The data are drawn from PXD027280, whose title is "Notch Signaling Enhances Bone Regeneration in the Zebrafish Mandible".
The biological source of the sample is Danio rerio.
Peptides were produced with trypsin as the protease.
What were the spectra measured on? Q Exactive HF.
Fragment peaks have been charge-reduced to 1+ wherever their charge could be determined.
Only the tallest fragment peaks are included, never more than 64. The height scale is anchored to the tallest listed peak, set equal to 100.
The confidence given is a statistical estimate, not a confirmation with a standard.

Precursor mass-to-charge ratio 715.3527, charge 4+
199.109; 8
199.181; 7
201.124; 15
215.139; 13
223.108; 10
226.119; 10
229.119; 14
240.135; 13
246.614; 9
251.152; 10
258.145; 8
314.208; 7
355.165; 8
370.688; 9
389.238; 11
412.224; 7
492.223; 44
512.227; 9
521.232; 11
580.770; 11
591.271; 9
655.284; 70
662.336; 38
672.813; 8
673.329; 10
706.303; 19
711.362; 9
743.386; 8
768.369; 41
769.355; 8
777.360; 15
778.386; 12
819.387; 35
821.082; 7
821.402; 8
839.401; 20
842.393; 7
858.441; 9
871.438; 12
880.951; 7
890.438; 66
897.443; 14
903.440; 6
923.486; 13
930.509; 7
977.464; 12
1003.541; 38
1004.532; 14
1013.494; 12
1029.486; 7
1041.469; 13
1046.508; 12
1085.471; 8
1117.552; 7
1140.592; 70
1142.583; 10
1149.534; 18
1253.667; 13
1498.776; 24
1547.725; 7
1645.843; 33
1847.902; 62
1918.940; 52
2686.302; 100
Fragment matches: 389.238 y3 +LEK, 662.336 y6 +SGE, 777.360 y7 +D, 890.438 y8 +L, 1003.541 y9 +L, 1140.592 y10 +H, 1253.667 y11 +L, 1498.776 y14 +SSA, 1645.843 y15 +F, 880.951 y16++ +D, 1847.902 y17 +S, 1918.940 y18 +A, 2686.302 y25, 258.145 y2-H2O, 201.124 internal LD-CO, 229.119 internal LD, 251.152 internal LH, 492.223 internal PEGAH, 655.284 internal PEGAHY
Plausible peptides:
- TAPEGAHYLASDFSSALHLLDSGELEK (very strong, 99%)
PTMs: none
Chemical formula: C126H192N32O44
Calculated mass: 2857.3770 Da
Cleavages seen: 13 of 26
From protein: dihydrofolate reductase (dhfr, Q6IQS4)
Taxon: Danio rerio
Residues the ladder does not order: T1-A2, P3-L9, S14-A16, S22-E24, L25-K27